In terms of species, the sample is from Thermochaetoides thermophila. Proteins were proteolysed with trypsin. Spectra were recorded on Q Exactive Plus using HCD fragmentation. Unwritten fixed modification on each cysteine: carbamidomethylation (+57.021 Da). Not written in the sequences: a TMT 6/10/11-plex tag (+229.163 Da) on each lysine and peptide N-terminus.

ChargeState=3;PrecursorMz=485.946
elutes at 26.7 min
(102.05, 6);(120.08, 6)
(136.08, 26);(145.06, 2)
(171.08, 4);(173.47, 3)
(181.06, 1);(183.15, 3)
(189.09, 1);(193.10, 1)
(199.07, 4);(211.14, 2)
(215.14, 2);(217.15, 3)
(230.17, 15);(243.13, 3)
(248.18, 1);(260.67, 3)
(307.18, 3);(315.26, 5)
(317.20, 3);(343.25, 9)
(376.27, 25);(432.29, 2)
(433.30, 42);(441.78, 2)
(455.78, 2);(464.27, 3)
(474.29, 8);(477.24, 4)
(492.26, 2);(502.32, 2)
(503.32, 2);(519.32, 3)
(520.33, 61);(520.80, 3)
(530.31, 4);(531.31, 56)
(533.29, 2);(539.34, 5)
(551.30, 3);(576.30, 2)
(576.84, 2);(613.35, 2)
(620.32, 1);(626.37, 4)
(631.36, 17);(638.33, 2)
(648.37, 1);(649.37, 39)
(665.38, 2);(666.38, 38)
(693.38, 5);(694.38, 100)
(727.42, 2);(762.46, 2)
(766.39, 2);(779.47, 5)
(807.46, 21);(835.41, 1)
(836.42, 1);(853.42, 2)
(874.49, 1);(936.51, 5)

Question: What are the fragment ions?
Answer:
ion	m/z
y1	376.27
y2	433.30
y2++	217.15
y3	520.33
y3++	260.67
y4	649.37
y5	762.46
b1	343.25
b2	474.29
b3	531.31
b4	694.38
b5	807.46
b6	936.51
y3-H2O	502.32
y4-H2O	631.36
a1	315.26
a3	503.32
a4	666.38
a5	779.47
SG internal	145.06
IE-CO internal	215.14
IE internal	243.13
immonium E	102.05
immonium Y	136.08
intact tag	230.17

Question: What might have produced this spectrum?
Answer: IMGYIESGK (firm)

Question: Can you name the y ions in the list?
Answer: y1, y2, y3, y4 and y5.

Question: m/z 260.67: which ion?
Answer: m/z 260.67 is assigned as y3++, that is, the last 3 residues (SGK), charge 2+.

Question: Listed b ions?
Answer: b1, b2, b3, b4, b5 and b6.